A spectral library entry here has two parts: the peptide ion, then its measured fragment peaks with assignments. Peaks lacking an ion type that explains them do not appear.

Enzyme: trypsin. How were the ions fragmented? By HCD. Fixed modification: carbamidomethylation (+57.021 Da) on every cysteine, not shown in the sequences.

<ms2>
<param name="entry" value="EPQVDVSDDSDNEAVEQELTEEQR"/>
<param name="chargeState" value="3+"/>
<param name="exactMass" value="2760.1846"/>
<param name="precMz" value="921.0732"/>
<ions>
<pt mz="209.093" intensity="0.08" assignment="b2-18"/>
<pt mz="226.083" intensity="0.08" assignment="int. NE-18"/>
<pt mz="226.119" intensity="0.08" assignment="int. PQ"/>
<pt mz="229.119" intensity="0.07" assignment="int. VE"/>
<pt mz="230.078" intensity="0.08" assignment="int. DN"/>
<pt mz="240.098" intensity="0.22" assignment="int. EQ-18"/>
<pt mz="244.093" intensity="0.13" assignment="int. NE"/>
<pt mz="258.109" intensity="0.18" assignment="int. EQ"/>
<pt mz="303.178" intensity="0.35" assignment="y2"/>
<pt mz="315.131" intensity="0.06" assignment="int. NEA"/>
<pt mz="318.095" intensity="0.07" assignment="int. SDD"/>
<pt mz="325.187" intensity="0.06" assignment="int. PQV"/>
<pt mz="337.151" intensity="0.88" assignment="b3-18"/>
<pt mz="343.161" intensity="0.22" assignment="int. QVD"/>
<pt mz="355.163" intensity="0.06" assignment="b3"/>
<pt mz="432.219" intensity="0.36" assignment="y3"/>
<pt mz="436.220" intensity="0.31" assignment="b4-18"/>
<pt mz="440.216" intensity="0.09" assignment="int. PQVD"/>
<pt mz="454.231" intensity="0.08" assignment="b4"/>
<pt mz="507.746" intensity="0.06" assignment="y8-18^2"/>
<pt mz="543.252" intensity="0.07" assignment="y4-18"/>
<pt mz="551.247" intensity="0.64" assignment="b5-18"/>
<pt mz="561.264" intensity="0.42" assignment="y4"/>
<pt mz="569.259" intensity="0.09" assignment="b5"/>
<pt mz="650.313" intensity="0.33" assignment="b6-18"/>
<pt mz="662.311" intensity="0.81" assignment="y5"/>
<pt mz="668.325" intensity="0.38" assignment="b6"/>
<pt mz="755.358" intensity="0.07" assignment="b7"/>
<pt mz="775.395" intensity="0.71" assignment="y6"/>
<pt mz="870.388" intensity="0.10" assignment="b8"/>
<pt mz="886.430" intensity="0.09" assignment="y7-18"/>
<pt mz="904.438" intensity="0.49" assignment="y7"/>
<pt mz="985.411" intensity="0.07" assignment="b9"/>
<pt mz="1015.466" intensity="0.15" assignment="y8-17"/>
<pt mz="1032.500" intensity="0.60" assignment="y8"/>
<pt mz="1072.440" intensity="0.10" assignment="b10"/>
<pt mz="1143.530" intensity="0.20" assignment="y9-18"/>
<pt mz="1161.540" intensity="1.00" assignment="y9"/>
<pt mz="1187.468" intensity="0.18" assignment="b11"/>
<pt mz="1243.574" intensity="0.06" assignment="y10-17"/>
<pt mz="1260.611" intensity="0.48" assignment="y10"/>
<pt mz="1301.513" intensity="0.13" assignment="b12"/>
<pt mz="1331.651" intensity="0.23" assignment="y11"/>
<pt mz="1430.547" intensity="0.09" assignment="b13"/>
<pt mz="1484.576" intensity="0.11" assignment="b14-17"/>
<pt mz="1501.601" intensity="0.14" assignment="b14"/>
</ions>
</ms2>
P(correct): 0.99

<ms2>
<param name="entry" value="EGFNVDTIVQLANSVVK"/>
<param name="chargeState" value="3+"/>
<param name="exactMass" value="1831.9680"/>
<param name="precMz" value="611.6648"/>
<ions>
<pt mz="129.103" intensity="0.22" assignment="y1-18"/>
<pt mz="130.086" intensity="0.13" assignment="y1-17"/>
<pt mz="147.113" intensity="0.25" assignment="y1"/>
<pt mz="185.166" intensity="0.09" assignment="int. IV-28"/>
<pt mz="186.089" intensity="0.10" assignment="int. AN"/>
<pt mz="187.071" intensity="0.09" assignment="b2"/>
<pt mz="197.129" intensity="0.17" assignment="int. TI-18"/>
<pt mz="213.160" intensity="0.10" assignment="int. IV"/>
<pt mz="215.141" intensity="0.12" assignment="int. TI"/>
<pt mz="217.082" intensity="0.11" assignment="int. DT"/>
<pt mz="228.135" intensity="0.30" assignment="int. VQ"/>
<pt mz="242.151" intensity="0.08" assignment="int. QL"/>
<pt mz="246.182" intensity="0.26" assignment="y2"/>
<pt mz="262.120" intensity="0.09" assignment="int. FN"/>
<pt mz="329.146" intensity="0.08" assignment="int. NVD"/>
<pt mz="420.749" intensity="0.13" assignment="y8-18^2"/>
<pt mz="430.172" intensity="0.28" assignment="b4-18"/>
<pt mz="432.281" intensity="0.13" assignment="y4"/>
<pt mz="529.241" intensity="0.40" assignment="b5-18"/>
<pt mz="546.324" intensity="0.29" assignment="y5"/>
<pt mz="547.252" intensity="0.11" assignment="b5"/>
<pt mz="617.363" intensity="1.00" assignment="y6"/>
<pt mz="662.272" intensity="0.14" assignment="b6"/>
<pt mz="730.449" intensity="0.85" assignment="y7"/>
<pt mz="745.314" intensity="0.34" assignment="b7-18"/>
<pt mz="763.333" intensity="0.27" assignment="b7"/>
<pt mz="841.481" intensity="0.37" assignment="y8-17"/>
<pt mz="876.404" intensity="0.14" assignment="b8"/>
<pt mz="957.575" intensity="0.31" assignment="y9"/>
</ions>
</ms2>
P(correct): 0.99

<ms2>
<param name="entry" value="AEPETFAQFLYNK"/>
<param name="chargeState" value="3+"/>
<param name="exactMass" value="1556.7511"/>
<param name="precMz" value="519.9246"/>
<ions>
<pt mz="120.081" intensity="1.00" assignment="Imm-F"/>
<pt mz="129.102" intensity="0.26" assignment="y1-18"/>
<pt mz="130.086" intensity="0.06" assignment="y1-17"/>
<pt mz="136.076" intensity="0.46" assignment="Imm-Y"/>
<pt mz="147.113" intensity="0.14" assignment="y1"/>
<pt mz="173.092" intensity="0.50" assignment="a2"/>
<pt mz="199.108" intensity="0.20" assignment="int. EP-28"/>
<pt mz="200.104" intensity="0.07" assignment="int. AQ"/>
<pt mz="201.087" intensity="0.30" assignment="b2"/>
<pt mz="209.093" intensity="0.08" assignment="int. EP-18"/>
<pt mz="221.129" intensity="0.06" assignment="int. TF-28"/>
<pt mz="227.103" intensity="0.34" assignment="int. EP"/>
<pt mz="231.114" intensity="0.06" assignment="int. TF-18"/>
<pt mz="244.130" intensity="0.11" assignment="y2-17"/>
<pt mz="249.124" intensity="0.06" assignment="int. TF"/>
<pt mz="261.157" intensity="0.41" assignment="y2"/>
<pt mz="278.114" intensity="0.08" assignment="int. YN"/>
<pt mz="310.141" intensity="0.18" assignment="int. PET-18"/>
<pt mz="328.150" intensity="0.30" assignment="int. PET"/>
<pt mz="347.174" intensity="0.08" assignment="int. FAQ"/>
<pt mz="407.192" intensity="0.05" assignment="y3-17"/>
<pt mz="424.220" intensity="0.47" assignment="y3"/>
<pt mz="475.220" intensity="0.12" assignment="int. PETF"/>
<pt mz="528.237" intensity="0.08" assignment="b5"/>
<pt mz="537.304" intensity="0.24" assignment="y4"/>
<pt mz="657.297" intensity="0.06" assignment="b6-18"/>
<pt mz="674.318" intensity="0.07" assignment="int. PETFAQ"/>
<pt mz="675.305" intensity="0.07" assignment="b6"/>
<pt mz="684.375" intensity="0.27" assignment="y5"/>
<pt mz="795.403" intensity="0.11" assignment="y6-17"/>
<pt mz="883.473" intensity="0.06" assignment="y7"/>
<pt mz="1131.582" intensity="0.05" assignment="y9"/>
</ions>
</ms2>
P(correct): 0.99

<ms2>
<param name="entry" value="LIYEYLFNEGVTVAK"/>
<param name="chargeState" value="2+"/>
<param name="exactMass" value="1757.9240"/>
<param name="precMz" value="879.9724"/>
<ions>
<pt mz="129.102" intensity="0.11" assignment="y1-18"/>
<pt mz="130.086" intensity="0.07" assignment="y1-17"/>
<pt mz="136.076" intensity="0.74" assignment="Imm-Y"/>
<pt mz="147.113" intensity="0.14" assignment="y1"/>
<pt mz="199.181" intensity="1.00" assignment="a2"/>
<pt mz="201.124" intensity="0.09" assignment="y2-17"/>
<pt mz="218.150" intensity="0.28" assignment="y2"/>
<pt mz="227.176" intensity="0.73" assignment="b2"/>
<pt mz="249.161" intensity="0.18" assignment="int. IY-28"/>
<pt mz="265.119" intensity="0.33" assignment="int. YE-28"/>
<pt mz="277.155" intensity="0.21" assignment="int. IY"/>
<pt mz="293.113" intensity="0.76" assignment="int. YE"/>
<pt mz="301.117" intensity="0.06" assignment="int. NEG"/>
<pt mz="317.220" intensity="0.14" assignment="y3"/>
<pt mz="388.188" intensity="0.10" assignment="int. IYE-18"/>
<pt mz="390.240" intensity="0.20" assignment="b3"/>
<pt mz="400.184" intensity="0.07" assignment="int. NEGV"/>
<pt mz="406.198" intensity="0.21" assignment="int. IYE"/>
<pt mz="418.266" intensity="0.43" assignment="y4"/>
<pt mz="456.177" intensity="0.40" assignment="int. YEY"/>
<pt mz="491.286" intensity="0.07" assignment="a4"/>
<pt mz="519.281" intensity="0.24" assignment="b4"/>
<pt mz="569.263" intensity="0.14" assignment="int. IYEY"/>
<pt mz="574.355" intensity="0.30" assignment="y6"/>
<pt mz="682.344" intensity="0.13" assignment="b5"/>
<pt mz="703.401" intensity="0.16" assignment="y7"/>
<pt mz="817.442" intensity="0.45" assignment="y8"/>
<pt mz="964.509" intensity="0.70" assignment="y9"/>
<pt mz="1077.595" intensity="0.40" assignment="y10"/>
<pt mz="1240.658" intensity="0.35" assignment="y11"/>
<pt mz="1369.704" intensity="0.21" assignment="y12"/>
<pt mz="1532.759" intensity="0.27" assignment="y13"/>
</ions>
</ms2>
P(correct): 0.99

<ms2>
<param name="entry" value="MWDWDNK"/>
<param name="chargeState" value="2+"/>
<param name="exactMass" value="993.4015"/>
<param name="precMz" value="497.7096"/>
<ions>
<pt mz="84.082" intensity="0.23" assignment="Imm-K-17"/>
<pt mz="87.056" intensity="0.12" assignment="Imm-N"/>
<pt mz="88.040" intensity="0.07" assignment="Imm-D"/>
<pt mz="104.053" intensity="1.00" assignment="Imm-M"/>
<pt mz="129.103" intensity="0.33" assignment="y1-18"/>
<pt mz="130.087" intensity="0.13" assignment="y1-17"/>
<pt mz="147.113" intensity="0.26" assignment="y1"/>
<pt mz="159.092" intensity="0.33" assignment="Imm-W"/>
<pt mz="244.129" intensity="0.06" assignment="y2-17"/>
<pt mz="261.156" intensity="0.28" assignment="y2"/>
<pt mz="290.132" intensity="0.40" assignment="a2"/>
<pt mz="318.126" intensity="0.07" assignment="b2"/>
<pt mz="376.183" intensity="0.12" assignment="y3"/>
<pt mz="417.139" intensity="0.05" assignment="int. DWD"/>
<pt mz="562.261" intensity="0.12" assignment="y4"/>
<pt mz="677.291" intensity="0.19" assignment="y5"/>
<pt mz="863.369" intensity="0.10" assignment="y6"/>
</ions>
</ms2>
P(correct): 0.99